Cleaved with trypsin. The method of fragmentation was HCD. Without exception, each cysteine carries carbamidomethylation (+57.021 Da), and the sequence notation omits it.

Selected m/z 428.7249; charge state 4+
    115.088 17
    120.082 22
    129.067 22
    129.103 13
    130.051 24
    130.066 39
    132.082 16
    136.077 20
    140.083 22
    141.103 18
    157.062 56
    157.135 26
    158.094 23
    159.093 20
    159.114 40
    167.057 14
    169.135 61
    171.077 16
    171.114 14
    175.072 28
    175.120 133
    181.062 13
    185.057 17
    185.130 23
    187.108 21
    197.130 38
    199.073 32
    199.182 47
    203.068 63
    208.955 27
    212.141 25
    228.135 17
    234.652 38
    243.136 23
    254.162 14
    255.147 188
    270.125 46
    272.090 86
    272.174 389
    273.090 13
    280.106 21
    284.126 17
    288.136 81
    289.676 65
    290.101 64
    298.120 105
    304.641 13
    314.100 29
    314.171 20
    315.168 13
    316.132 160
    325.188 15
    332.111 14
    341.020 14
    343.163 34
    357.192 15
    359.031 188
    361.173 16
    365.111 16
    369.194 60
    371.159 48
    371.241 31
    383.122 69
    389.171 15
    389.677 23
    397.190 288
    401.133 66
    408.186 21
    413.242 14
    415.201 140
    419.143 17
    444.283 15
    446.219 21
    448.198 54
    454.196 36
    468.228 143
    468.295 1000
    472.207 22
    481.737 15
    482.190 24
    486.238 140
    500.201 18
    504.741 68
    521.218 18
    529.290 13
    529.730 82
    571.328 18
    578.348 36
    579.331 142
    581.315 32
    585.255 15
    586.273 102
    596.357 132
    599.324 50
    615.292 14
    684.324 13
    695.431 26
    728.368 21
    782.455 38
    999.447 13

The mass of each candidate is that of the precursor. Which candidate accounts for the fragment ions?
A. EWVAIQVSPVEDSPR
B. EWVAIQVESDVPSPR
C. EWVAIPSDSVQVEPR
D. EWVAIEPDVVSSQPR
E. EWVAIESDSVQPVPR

E.

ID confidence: 99%
Identified fragments:
AI-CO internal	157.135
y(1)-NH3	158.094
W immonium	159.093
SV-CO internal	159.114
PV-CO internal	169.135
VA internal	171.114
SD-CO internal	175.072
y(1)	175.120
SD-H2O internal	185.057
AI internal	185.130
SV internal	187.108
PV internal	197.130
SD internal	203.068
VQ internal	228.135
y(4)++	234.652
IE internal	243.136
y(2)-H2O	254.162
y(2)-NH3	255.147
SDS-H2O internal	272.090
y(2)	272.174
a(2)	288.136
SDS internal	290.101
b(2)-H2O	298.120
ESD-H2O internal	314.100
AIE internal	314.171
SVQ internal	315.168
b(2)	316.132
VQP internal	325.188
ESD internal	332.111
WVA internal	357.192
y(3)	371.241
SDSV internal	389.171
b(3)-H2O	397.190
VAIE internal	413.242
b(3)	415.201
ESDS internal	419.143
b(4)-H2O	468.228
y(4)	468.295
b(4)	486.238
a(5)	571.328
y(5)-NH3	579.331
b(5)-H2O	581.315
y(5)	596.357
b(5)	599.324
y(6)	695.431
b(6)	728.368
y(7)	782.455
b(9)-H2O	999.447